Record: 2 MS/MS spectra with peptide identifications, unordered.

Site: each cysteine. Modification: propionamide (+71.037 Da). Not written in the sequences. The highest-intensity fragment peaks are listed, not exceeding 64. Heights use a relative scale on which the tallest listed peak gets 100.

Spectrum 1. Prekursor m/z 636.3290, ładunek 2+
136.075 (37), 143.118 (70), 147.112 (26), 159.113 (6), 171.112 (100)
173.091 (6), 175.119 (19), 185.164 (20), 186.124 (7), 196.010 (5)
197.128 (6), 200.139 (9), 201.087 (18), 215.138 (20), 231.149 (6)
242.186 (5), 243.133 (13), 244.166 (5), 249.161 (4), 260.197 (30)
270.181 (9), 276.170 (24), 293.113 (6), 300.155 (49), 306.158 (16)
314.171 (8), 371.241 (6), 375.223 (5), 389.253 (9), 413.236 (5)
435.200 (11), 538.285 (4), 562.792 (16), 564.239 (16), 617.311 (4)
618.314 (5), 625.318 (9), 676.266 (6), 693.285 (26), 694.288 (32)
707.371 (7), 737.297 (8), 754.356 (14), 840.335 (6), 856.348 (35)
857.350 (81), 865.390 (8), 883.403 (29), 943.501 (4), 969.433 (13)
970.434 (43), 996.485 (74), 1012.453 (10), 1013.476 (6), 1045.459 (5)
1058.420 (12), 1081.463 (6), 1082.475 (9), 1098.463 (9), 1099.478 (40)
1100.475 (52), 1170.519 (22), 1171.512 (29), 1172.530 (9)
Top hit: FKLEESYDLK (confidence 99%)
Mods: none | Molecular formula: C59H90N12O19 | Calculated monoisotopic mass: 1270.6445 Da | Share of listed intensity explained: 25% | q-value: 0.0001
Assigned peaks: 136.075 imm(Y), 147.112 y1, 242.186 y2-H2O, 260.197 y2, 276.170 b2, 371.241 b3-H2O, 375.223 y3, 389.253 b3, 538.285 y4, 562.792 y9(2+), 625.318 y5, 754.356 y6, 865.390 y7-H2O, 883.403 y7, 996.485 y8, 1012.453 b8
Probable second peptide in the scan: VAELYEEEMR/2 at m/z 634.79, with 171.112 b2, 175.119 y1, 300.155 b3, 306.158 y2, 413.236 b4, 435.200 y3, 564.239 y4, 693.285 y5, 856.348 y6, 969.433 y7

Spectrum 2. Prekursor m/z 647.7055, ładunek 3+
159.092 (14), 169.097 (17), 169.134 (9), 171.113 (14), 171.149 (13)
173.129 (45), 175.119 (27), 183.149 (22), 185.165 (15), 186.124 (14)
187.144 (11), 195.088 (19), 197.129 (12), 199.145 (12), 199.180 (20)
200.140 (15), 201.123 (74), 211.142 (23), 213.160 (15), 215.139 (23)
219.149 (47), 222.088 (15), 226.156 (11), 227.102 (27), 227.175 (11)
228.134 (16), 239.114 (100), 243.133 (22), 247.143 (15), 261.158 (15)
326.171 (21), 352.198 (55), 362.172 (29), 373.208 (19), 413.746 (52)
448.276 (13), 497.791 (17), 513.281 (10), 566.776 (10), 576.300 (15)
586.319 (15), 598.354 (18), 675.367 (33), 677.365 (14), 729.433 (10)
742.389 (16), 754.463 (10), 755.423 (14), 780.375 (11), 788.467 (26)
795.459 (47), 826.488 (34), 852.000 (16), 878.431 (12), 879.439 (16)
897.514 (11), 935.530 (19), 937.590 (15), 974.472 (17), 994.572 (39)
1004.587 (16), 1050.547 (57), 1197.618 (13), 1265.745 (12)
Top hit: THIPEVFLSKILDSTLK (confidence 90%)
Mods: none | Molecular formula: C90H149N21O26 | Calculated monoisotopic mass: 1940.0983 Da | Share of listed intensity explained: 18% | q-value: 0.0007
Assigned peaks: 239.114 b2, 352.198 b3, 448.276 y4, 677.365 b6, 795.459 y14(2+), 852.000 y15(2+), 1004.587 y9

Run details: The proteins were cleaved with trypsin. The instrument in this experiment was Orbitrap Exploris 240; ions were fragmented by HCD.